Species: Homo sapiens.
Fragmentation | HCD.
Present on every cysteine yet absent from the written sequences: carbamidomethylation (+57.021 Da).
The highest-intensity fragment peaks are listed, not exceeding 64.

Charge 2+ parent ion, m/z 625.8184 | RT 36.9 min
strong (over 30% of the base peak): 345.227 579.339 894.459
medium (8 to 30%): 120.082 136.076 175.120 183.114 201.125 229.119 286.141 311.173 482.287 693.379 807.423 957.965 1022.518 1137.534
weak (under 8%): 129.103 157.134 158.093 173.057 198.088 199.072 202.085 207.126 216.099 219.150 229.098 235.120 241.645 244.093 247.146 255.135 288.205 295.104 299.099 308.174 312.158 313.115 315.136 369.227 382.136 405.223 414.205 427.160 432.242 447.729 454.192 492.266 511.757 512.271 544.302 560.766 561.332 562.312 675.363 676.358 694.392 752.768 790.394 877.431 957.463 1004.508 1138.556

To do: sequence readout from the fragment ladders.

Precursor m/z 625.8184, charge 2+, neutral mass 1249.622 Da.

y series, C-terminal residue first, counted from water plus a proton (19.018):
y1 175.120: +156.102 = R
y2 288.205: +113.085 = L/I
y3 345.227: +57.022 = G
y4 482.287: +137.060 = H
y5 579.339: +97.052 = P
y6 693.379: +114.040 = N
y7 807.423: +114.044 = N
y8 894.459: +87.036 = S
y 1022.518: +128.059 = tentatively Q, or A + G, order unknown
The gap from the last y ion to the whole peptide (MH+) is 228.11, which corresponds to tentatively D + L/I, or E + V, or M + P, order unknown

The b series goes from the N-terminus, and its starting value is a proton (1.007):
b2 229.119: +228.112 = tentatively D + L/I, or E + V, or M + P, order unknown
b3 286.141: +57.022 = G

The complement of y 894.459 lies 71.04 from b 286.141: A

That gives {228.112}GASNNPHGLR; these steps do not settle the rest. L is written for L/I.

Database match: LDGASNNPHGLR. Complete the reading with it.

LD accounts for the 228.112 gap (calc. 228.111).
Whole peptide: calculated 1249.616 Da, measured 1249.622.

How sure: confident, 99%
Fragment matches: y1-NH3 (158.093), internal DG (173.057), y1 (175.120), internal GAS-H2O (198.088), a2 (201.125), internal SN (202.085), internal PH-CO (207.126), internal GAS (216.099), b2 (229.119), internal PH (235.120), internal DGA (244.093), b3 (286.141), y2 (288.205), internal HGL (308.174), y3 (345.227), y8++ (447.729), y4 (482.287), y11-NH3++ (560.766), y5-NH3 (562.312), y5 (579.339), y6-NH3 (676.358), y6 (693.379), y7-NH3 (790.394), y7 (807.423), y8-NH3 (877.431), y8 (894.459), y10-H2O (1004.508), y10 (1022.518)